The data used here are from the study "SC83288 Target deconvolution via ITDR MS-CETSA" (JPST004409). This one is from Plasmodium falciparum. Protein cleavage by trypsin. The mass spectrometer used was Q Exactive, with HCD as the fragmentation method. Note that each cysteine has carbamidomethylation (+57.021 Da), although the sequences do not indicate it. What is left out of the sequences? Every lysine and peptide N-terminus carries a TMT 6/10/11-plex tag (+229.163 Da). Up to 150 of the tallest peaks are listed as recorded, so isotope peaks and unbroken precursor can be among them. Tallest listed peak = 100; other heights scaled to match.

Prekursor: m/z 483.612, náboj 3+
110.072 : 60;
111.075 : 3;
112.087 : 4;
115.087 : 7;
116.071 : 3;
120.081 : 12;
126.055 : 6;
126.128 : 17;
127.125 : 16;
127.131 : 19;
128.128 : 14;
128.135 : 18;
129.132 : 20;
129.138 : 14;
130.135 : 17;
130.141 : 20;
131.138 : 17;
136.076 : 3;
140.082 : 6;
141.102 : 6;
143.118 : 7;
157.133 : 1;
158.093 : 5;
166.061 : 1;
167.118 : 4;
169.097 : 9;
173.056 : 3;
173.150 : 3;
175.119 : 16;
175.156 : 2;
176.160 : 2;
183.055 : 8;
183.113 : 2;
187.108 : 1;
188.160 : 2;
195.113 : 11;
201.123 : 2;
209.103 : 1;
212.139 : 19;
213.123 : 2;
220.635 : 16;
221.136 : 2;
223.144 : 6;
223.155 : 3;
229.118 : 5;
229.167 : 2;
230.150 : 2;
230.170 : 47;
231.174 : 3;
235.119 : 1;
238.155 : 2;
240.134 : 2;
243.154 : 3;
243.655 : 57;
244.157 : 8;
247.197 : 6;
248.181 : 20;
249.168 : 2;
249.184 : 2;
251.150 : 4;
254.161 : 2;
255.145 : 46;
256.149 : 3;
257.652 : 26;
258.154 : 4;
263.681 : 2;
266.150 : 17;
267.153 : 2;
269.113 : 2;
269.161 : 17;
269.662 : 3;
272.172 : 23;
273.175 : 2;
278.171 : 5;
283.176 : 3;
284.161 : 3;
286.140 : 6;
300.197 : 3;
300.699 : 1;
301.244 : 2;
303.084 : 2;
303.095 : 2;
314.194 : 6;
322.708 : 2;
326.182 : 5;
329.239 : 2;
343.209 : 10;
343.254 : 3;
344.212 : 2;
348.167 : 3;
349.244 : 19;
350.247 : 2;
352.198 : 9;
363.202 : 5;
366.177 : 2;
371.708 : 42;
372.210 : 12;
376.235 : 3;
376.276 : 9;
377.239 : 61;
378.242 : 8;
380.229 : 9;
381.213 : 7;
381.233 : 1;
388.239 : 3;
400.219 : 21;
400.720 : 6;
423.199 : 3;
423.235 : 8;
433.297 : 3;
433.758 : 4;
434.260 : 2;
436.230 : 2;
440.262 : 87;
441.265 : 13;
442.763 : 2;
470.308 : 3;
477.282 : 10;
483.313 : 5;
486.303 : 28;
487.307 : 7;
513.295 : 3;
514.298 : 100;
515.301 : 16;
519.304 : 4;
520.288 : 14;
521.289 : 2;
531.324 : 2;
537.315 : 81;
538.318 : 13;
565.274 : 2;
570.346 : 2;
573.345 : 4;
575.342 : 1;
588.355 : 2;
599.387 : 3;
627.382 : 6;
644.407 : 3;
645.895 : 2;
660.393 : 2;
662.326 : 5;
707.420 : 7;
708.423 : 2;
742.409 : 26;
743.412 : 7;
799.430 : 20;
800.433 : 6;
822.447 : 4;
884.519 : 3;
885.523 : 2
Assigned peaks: 175.12 = y1 +R, 272.17 = y2 +P, 343.21 = y3 +A, 440.26 = y4 +P, 220.64 = y4(2+), 537.32 = y5 +P, 269.16 = y5(2+), 707.42 = y7 +GI, 822.45 = y8 +D, 377.24 = b1 +F, 514.30 = b2 +H, 257.65 = b2(2+), 627.38 = b3 +L, 314.19 = b3(2+), 742.41 = b4 +D, 371.71 = b4(2+), 799.43 = b5 +G, 400.22 = b5(2+), 158.09 = y1-NH3, 254.16 = y2-H2O, 255.15 = y2-NH3, 326.18 = y3-NH3, 423.24 = y4-NH3, 520.29 = y5-NH3, 349.24 = a1, 486.30 = a2, 599.39 = a3, 141.10 = int. PA-CO, 167.12 = int. PP-CO, 169.10 = int. PA, 173.06 = int. DG, 195.11 = int. PP, 201.12 = int. LD-CO, 223.16 = int. HL-CO, 229.12 = int. LD, 251.15 = int. HL, 266.15 = int. PPA, 286.14 = int. LDG, 363.20 = int. PPAP, 366.18 = int. HLD, 423.20 = int. HLDG, 110.07 = imm(H), 112.09 = imm(R-NH3), 120.08 = imm(F), 230.17 = whole tag, 126.13 = reporter, 127.13 = reporter, 127.13 = reporter, 128.13 = reporter, 128.14 = reporter, 129.13 = reporter, 129.14 = reporter, 130.14 = reporter, 130.14 = reporter, 131.14 = reporter, 111.08 = imm(H) M+1, 221.14 = y4(2+) M+1, 231.17 = whole tag M+1, 256.15 = y2-NH3 M+1, 258.15 = b2(2+) M+1, 267.15 = int. PPA M+1, 269.66 = y5(2+) M+1, 273.18 = y2 M+1, 344.21 = y3 M+1, 350.25 = a1 M+1, 372.21 = b4(2+) M+1, 378.24 = b1 M+1, 400.72 = b5(2+) M+1, 441.27 = y4 M+1, 487.31 = a2 M+1, 515.30 = b2 M+1, 521.29 = y5-NH3 M+1, 538.32 = y5 M+1, 708.42 = y7 M+1, 743.41 = b4 M+1, 800.43 = b5 M+1
Leading candidate: FHLDGIPPAPR - 0.99
Modified residues: only the fixed ones
Chemical formula: C65[13C]4H106N17[15N]O16
Monoisotopic mass: 1447.8139 Da
Matched intensity: 78%
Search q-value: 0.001